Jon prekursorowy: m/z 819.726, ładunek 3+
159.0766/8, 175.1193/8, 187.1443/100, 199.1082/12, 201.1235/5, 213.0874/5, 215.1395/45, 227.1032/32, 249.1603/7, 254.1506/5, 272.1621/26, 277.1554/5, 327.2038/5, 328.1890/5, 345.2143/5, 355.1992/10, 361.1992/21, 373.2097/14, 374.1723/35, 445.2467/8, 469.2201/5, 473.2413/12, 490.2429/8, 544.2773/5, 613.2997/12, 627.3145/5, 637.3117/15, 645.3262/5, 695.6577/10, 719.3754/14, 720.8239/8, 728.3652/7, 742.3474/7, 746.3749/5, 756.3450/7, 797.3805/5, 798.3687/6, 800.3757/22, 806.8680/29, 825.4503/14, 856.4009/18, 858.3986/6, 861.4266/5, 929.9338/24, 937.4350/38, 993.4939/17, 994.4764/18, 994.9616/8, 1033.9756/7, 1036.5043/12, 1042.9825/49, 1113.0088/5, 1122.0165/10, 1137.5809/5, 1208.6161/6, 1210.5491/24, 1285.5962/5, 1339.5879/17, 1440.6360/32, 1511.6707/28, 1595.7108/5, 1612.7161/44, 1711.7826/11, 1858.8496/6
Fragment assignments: 175.1193 y1 +R, 361.1992 y2 +W, 490.2429 y3 +E, 637.3117 y4 +F, 800.3757 y5 +Y, 937.4350 y6 +H, 469.2201 y6 2+, 1036.5043 y7 +V, 1210.5491 y8 +C(pam), 1339.5879 y9 +E, 1440.6360 y10 +T, 720.8239 y10 2+, 1511.6707 y11 +A, 756.3450 y11 2+, 1612.7161 y12 +T, 806.8680 y12 2+, 1711.7826 y13 +V, 856.4009 y13 2+, 1858.8496 y14 +F, 929.9338 y14 2+, 1042.9825 y16 2+ +PE, 1122.0165 y18 2+ +GT, 215.1395 b2 +TL, 272.1621 b3 +G, 373.2097 b4 +T, 746.3749 b7 +PEF, 1595.7108 y12-NH3, 1033.9756 y16-H2O 2+, 1113.0088 y18-H2O 2+, 254.1506 b3-H2O, 355.1992 b4-H2O, 728.3652 b7-H2O, 187.1443 a2, 345.2143 a4, 159.0766 internal GT, 199.1082 internal TP, 201.1235 internal VT, 227.1032 internal PE, 374.1723 internal PEF, 473.2413 internal PEFV, 645.3262 internal PEFVTA
Likeliest peptide: TLGTPEFVTATEC(pam)VHYFEWR
Est. probability: 0.90
Other contenders: -
Elemental formula: C113H161N27O33S
Theoretical neutral mass: 2456.1471 Da
Bond coverage: 17 of 19
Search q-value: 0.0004
Protein match: Cation-independent mannose-6-phosphate receptor (IGF2R, P11717)
Taxon: Homo sapiens
Precursor neutral mass: 2456.156 Da
Residues whose order the peaks leave open: T1-L2, P5-E6

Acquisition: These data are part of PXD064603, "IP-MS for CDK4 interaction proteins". Species of origin: Homo sapiens. Cleaved with trypsin. Precursors were fragmented using HCD; instrument: Orbitrap Fusion Lumos.